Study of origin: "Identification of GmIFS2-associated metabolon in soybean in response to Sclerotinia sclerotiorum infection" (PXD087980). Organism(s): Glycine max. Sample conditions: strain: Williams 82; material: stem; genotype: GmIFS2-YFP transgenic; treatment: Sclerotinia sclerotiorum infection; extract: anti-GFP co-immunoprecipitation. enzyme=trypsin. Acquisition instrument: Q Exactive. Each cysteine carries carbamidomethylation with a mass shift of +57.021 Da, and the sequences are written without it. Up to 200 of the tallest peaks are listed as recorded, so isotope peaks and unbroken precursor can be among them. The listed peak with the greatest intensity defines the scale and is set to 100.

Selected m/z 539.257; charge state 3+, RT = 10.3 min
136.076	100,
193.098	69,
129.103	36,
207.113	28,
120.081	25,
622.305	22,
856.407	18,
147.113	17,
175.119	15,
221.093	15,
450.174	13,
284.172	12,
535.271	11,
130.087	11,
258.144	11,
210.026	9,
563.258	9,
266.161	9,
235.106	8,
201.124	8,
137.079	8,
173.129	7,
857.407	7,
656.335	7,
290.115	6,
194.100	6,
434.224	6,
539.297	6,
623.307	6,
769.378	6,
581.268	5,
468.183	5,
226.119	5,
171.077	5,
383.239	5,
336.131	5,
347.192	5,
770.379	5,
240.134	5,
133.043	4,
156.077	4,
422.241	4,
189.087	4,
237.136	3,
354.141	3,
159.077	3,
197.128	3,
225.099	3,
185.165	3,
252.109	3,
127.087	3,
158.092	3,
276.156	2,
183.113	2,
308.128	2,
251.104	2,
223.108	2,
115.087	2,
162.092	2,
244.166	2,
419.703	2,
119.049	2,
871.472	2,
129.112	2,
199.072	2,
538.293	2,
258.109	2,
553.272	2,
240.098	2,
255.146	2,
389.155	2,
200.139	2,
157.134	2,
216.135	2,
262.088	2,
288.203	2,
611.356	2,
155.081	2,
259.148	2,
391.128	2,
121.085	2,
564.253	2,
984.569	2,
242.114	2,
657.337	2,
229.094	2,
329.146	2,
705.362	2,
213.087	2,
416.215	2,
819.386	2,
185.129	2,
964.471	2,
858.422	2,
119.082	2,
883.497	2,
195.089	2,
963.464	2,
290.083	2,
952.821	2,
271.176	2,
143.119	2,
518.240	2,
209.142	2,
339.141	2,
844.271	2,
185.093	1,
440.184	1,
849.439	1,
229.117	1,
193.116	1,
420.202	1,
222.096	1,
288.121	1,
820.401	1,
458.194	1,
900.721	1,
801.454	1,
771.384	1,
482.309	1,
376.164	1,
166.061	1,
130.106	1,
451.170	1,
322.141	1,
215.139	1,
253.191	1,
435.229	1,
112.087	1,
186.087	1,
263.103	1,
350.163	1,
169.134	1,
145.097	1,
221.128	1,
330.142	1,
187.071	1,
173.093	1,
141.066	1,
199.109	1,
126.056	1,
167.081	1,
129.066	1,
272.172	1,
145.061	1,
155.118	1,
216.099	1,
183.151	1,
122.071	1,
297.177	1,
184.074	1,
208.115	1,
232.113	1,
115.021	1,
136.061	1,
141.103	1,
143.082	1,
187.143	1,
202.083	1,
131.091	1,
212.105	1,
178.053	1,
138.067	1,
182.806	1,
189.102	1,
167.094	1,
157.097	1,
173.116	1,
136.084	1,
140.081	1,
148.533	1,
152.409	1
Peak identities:
m/z 129.10: y1-18
m/z 130.09: y1-17
m/z 130.11: y1-18 M+1
m/z 131.09: y1-17 M+1
m/z 133.04: C(cam) immonium
m/z 136.08: Y immonium
m/z 137.08: Y immonium M+1
m/z 147.11: y1
m/z 189.09: a2
m/z 199.07: b2-18
m/z 266.16: y2-18
m/z 284.17: y2
m/z 297.18: y5-18^2
m/z 336.13: b3-18
m/z 339.14: int. SHN
m/z 354.14: b3
m/z 383.24: y3
m/z 391.13: int. TCE
m/z 450.17: b4-18
m/z 468.18: b4
m/z 482.31: y4
m/z 553.27: a5
m/z 563.26: b5-18
m/z 581.27: b5
m/z 611.36: y5
Call: ESHNLYTCEVVHK
Estimated confidence: firm, 99%
Other possibilities: n/a
Modifications: only the fixed ones | Chemical formula: C69H106N20O23S | Calculated mass: 1614.7460 Da | Observed mass: 1614.749 Da | Termini: one end was not made by the enzyme